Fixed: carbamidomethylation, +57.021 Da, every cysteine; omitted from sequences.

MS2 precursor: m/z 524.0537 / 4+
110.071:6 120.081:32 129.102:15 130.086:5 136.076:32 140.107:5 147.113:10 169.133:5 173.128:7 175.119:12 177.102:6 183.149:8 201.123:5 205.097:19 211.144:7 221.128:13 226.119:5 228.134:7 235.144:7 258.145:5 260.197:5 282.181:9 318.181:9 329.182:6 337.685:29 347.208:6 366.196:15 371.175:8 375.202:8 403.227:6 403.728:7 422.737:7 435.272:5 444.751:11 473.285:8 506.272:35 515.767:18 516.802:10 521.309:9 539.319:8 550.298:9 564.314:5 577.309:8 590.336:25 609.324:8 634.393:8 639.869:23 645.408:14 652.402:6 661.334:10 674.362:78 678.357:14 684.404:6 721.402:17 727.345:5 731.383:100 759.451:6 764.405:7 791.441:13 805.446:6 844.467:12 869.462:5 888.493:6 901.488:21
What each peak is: 147.11 [y1 +K]; 260.20 [y2 +I]; 473.29 [y7++]; 516.80 [y8++ +S]; 590.34 [y9++ +F]; 639.87 [y10++ +V]; 721.40 [y11++ +Y]; 258.15 [b2 +EK]; 539.32 [b5 +PLA]; 652.40 [b6 +L]; 129.10 [y1-H2O]; 130.09 [y1-NH3]; 521.31 [b5-H2O]; 634.39 [b6-H2O]; 282.18 [int(PLA)]; 435.27 [int(HK(prop)L)]; 110.07 [imm. H]; 120.08 [imm. F]; 136.08 [imm. Y]
Likeliest peptide: EKPLALYVFSHNHK(prop)LIK 0.85
PTMs: propionylation on K14; Intensity explained: 28%; Bond coverage: 9 of 16; Species: Homo sapiens

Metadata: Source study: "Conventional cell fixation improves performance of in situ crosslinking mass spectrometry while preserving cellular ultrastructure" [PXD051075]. Species in the dataset: Escherichia coli and Homo sapiens. Sample details: strain: A549; material: cells; treatment: no fixation; dose: 1 mM labeling reagent; time: 30 min labeling; medium: Ham's F-12K with 10% FBS. The proteins had been digested by trypsin. Instrument: Orbitrap Eclipse (fragmentation by HCD).